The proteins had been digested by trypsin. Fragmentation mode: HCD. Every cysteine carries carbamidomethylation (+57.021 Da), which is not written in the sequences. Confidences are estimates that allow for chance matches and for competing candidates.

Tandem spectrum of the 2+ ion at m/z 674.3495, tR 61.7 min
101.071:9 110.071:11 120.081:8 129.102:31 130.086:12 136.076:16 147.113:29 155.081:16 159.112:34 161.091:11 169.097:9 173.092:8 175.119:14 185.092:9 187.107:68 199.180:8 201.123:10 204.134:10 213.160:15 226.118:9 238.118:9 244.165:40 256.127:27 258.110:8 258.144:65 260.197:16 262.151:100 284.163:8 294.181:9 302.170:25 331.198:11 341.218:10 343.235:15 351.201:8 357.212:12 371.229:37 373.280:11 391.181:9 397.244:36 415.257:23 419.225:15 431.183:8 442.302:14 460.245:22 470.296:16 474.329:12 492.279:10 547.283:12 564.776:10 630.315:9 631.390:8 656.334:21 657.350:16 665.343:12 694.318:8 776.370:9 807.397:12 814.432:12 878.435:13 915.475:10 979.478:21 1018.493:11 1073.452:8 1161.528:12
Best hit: PGTLTALM[Oxidation]GASGAGK (0.99)
PTMs: oxidation on M8
Chemical formula: C56H98N16O20S
Precursor error: -1.4 ppm
Intensity explained: 34%
Neutral mass: 1346.684 Da
Fragment annotation:
* 147.113 = y1
* 204.134 = y2
* 419.225 = y5
* 547.283 = y7
* 694.318 = y8
* 807.397 = y9
* 878.435 = y10
* 979.478 = y11
* 155.081 = b2
* 256.127 = b3
* 129.102 = y1-18
* 130.086 = y1-17
* 187.107 = y2-17
* 258.144 = y3-17
* 630.315 = y8-64
* 238.118 = b3-18
* 351.201 = b4-18
* 665.343 = p-18(2+)